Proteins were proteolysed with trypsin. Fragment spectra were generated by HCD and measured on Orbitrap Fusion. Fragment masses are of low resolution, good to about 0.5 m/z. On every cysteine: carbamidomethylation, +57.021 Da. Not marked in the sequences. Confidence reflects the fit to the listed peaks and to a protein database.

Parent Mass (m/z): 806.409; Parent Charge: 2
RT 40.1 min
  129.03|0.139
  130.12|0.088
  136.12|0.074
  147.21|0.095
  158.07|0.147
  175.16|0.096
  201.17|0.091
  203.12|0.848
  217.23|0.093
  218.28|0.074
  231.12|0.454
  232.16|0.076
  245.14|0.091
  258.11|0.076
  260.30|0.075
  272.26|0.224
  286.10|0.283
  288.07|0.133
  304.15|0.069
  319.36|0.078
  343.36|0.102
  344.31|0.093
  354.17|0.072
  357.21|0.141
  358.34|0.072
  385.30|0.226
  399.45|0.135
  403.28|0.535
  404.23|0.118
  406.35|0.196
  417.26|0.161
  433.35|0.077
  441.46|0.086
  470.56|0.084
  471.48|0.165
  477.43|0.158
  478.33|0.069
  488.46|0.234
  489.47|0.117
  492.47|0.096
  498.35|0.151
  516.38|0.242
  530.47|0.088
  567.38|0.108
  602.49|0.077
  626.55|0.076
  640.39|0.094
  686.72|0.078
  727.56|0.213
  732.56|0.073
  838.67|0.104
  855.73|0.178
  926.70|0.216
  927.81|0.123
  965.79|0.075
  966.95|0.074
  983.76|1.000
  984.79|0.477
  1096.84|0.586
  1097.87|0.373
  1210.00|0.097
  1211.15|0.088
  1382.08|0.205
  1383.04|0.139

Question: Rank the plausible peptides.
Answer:
* MVGDIIGAQSYASTAK (confidence 99%)

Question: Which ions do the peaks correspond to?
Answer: y10 at 983.76 | a2 at 203.12 | y11 at 1096.84 | b4 at 403.28 | y10 13C at 984.79 | b2 at 231.12 | y11 13C at 1097.87 | b5 at 516.38 | a5 at 488.46 | b4-18 at 385.30 | y9 at 926.70 | y7 at 727.56 | y14 at 1382.08 | y4 at 406.35 | y8 at 855.73 | y5 at 477.43 | b5-18 at 498.35 | y14 13C at 1383.04 | y9 13C at 927.81 | b4 13C at 404.23 | y12 at 1210.00 | y10^2+ at 492.47 | y1 at 147.21 | y6 at 640.39 | y12 13C at 1211.15 | y3 at 319.36 | b7 at 686.72 | a3 at 260.30 | y10-18 at 965.79 | immonium Y at 136.12 | y5 13C at 478.33

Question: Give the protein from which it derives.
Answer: Interferon induced transmembrane protein 3 (IFITM3, A0A0B8RSR9), residues 88 to 103.